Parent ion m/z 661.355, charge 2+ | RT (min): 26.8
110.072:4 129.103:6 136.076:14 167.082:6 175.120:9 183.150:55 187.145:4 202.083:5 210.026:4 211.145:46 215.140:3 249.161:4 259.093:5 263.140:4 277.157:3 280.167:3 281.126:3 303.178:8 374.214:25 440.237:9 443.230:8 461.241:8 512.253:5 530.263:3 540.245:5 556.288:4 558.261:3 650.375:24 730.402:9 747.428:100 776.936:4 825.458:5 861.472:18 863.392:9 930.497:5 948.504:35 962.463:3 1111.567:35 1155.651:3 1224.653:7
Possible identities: {"PLYSNPPIHGAR": "very strong, 99%"}
Mods: none; Formula: C60H92N18O16; Calculated mass: 1320.6939 Da; Matched intensity: 81%; Cleavages seen: 9 of 11; Measured neutral mass: 1320.695 Da
Interpreted peaks:
ion	m/z
imm. H	110.072
imm. Y	136.076
y(1)+	175.120
a(2)+	183.150
int(SN)	202.083
b(2)+	211.145
int(LY-CO)	249.161
int(LY)	277.157
y(3)+	303.178
y(4)+	440.237
b(4)-H2O+	443.230
b(4)+	461.241
b(10)-NH3++	530.263
y(10)++	556.288
b(5)-NH3+	558.261
y(6)+	650.375
y(7)-NH3+	730.402
y(7)+	747.428
y(8)+	861.472
y(9)-H2O+	930.497
y(9)+	948.504
y(10)+	1111.567
y(11)+	1224.653

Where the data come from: Organism of origin: Fusarium graminearum. Experimental condition: extract: stress granule-enriched fraction. The digestion used trypsin. The data come from Q Exactive.